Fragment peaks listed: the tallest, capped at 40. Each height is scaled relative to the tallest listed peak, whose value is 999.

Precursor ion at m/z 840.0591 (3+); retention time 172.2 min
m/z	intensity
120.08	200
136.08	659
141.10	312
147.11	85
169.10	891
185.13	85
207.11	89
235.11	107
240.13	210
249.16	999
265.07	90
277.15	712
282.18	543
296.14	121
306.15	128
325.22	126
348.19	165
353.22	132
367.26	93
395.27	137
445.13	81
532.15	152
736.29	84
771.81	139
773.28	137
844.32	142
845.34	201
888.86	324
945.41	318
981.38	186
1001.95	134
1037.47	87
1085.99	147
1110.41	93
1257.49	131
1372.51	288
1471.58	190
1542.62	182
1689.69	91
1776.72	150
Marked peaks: a(2) 249.16; int(AP) 169.10; b(2) 277.15; imm(Y) 136.08; int(PAI) 282.18; y(15)^2 888.86; y(16)^2 945.41; int(AP-CO) 141.10; y(11) 1372.51; int(APA) 240.13; imm(F) 120.08; y(12) 1471.58; y(8) 981.38; y(13) 1542.62; b(3) 348.19; y(15) 1776.72; y(19)^2 1085.99; y(7) 844.32; y(13)^2 771.81; y(6) 773.28; int(PAIL) 395.27; y(17)^2 1001.95; int(APAI) 353.22; y(10) 1257.49; int(SFA) 306.15; int(YA) 235.11; y(9) 1110.41; y(14) 1689.69; int(YA-CO) 207.11; y(18)^2 1037.47; y(1) 147.11; int(AI) 185.13; y(12)^2 736.29
Best hit: LYAPAILSFAVDFEHALQSC(+45.99)C(+45.99)K
Probability correct: 0.99
Next best: none found
PTMs: methylthio (MMTS) blocking on C20 and methylthio (MMTS) blocking on C21 | Calculated mass: 2517.1565 Da | Explained intensity: 91% | Neutral mass: 2517.155 Da | Peptide ends: one end was not made by the enzyme | Residues whose order the peaks leave open: L1-Y2, L17-C21

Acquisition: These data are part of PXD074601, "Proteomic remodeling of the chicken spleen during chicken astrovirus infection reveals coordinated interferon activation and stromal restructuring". Taxonomy: Gallus gallus. Cleavage enzyme: trypsin. Recorded on Q Exactive.